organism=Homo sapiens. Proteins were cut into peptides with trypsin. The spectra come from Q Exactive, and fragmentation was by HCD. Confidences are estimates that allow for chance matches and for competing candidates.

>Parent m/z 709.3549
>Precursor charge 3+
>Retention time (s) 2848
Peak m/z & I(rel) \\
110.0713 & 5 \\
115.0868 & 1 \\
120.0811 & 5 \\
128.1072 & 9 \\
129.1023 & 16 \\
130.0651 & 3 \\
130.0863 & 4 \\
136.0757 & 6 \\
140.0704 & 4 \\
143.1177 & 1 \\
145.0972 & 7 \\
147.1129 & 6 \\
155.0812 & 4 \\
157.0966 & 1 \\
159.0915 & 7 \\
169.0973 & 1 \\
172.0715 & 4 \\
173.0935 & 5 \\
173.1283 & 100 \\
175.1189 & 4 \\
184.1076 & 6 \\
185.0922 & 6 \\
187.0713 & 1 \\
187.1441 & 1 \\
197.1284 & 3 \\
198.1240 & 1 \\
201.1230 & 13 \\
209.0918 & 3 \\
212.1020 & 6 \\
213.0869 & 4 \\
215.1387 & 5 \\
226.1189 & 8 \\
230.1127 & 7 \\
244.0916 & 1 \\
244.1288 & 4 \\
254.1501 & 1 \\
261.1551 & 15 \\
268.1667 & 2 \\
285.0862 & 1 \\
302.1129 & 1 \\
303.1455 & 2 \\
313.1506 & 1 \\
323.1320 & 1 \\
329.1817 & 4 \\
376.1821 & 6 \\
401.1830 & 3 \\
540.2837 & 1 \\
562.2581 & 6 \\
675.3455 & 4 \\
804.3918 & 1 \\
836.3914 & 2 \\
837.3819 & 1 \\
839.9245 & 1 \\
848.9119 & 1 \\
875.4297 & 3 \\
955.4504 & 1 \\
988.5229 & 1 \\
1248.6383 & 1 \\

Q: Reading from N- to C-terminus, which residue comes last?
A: K, lysine.

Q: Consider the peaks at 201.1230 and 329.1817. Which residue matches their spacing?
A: The separation is 128.0587, consistent with glutamine (Q) at residue mass 128.0586.

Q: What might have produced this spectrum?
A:
1. SIQTPQSHGTLTAELWDNK | 0.99

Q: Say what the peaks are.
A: 110.0713 = Imm-H | 129.1023 = y1-H2O | 130.0863 = y1-NH3 | 145.0972 = int. TA-CO | 147.1129 = y1 | 155.0812 = int. TA-H2O | 159.0915 = Imm-W | 173.0935 = int. TA | 173.1283 = a2 | 187.1441 = int. TL-CO | 197.1284 = int. TL-H2O | 198.1240 = int. PQ-CO | 201.1230 = b2 | 212.1020 = int. QT-H2O | 215.1387 = int. TL | 226.1189 = int. PQ | 230.1127 = int. QT | 244.1288 = y2-NH3 | 261.1551 = y2 | 302.1129 = int. WD | 313.1506 = int. PQS | 329.1817 = b3 | 376.1821 = y3 | 562.2581 = y4 | 675.3455 = y5 | 804.3918 = y6 | 848.9119 = y15++ | 875.4297 = y7

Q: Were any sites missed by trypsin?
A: No, none.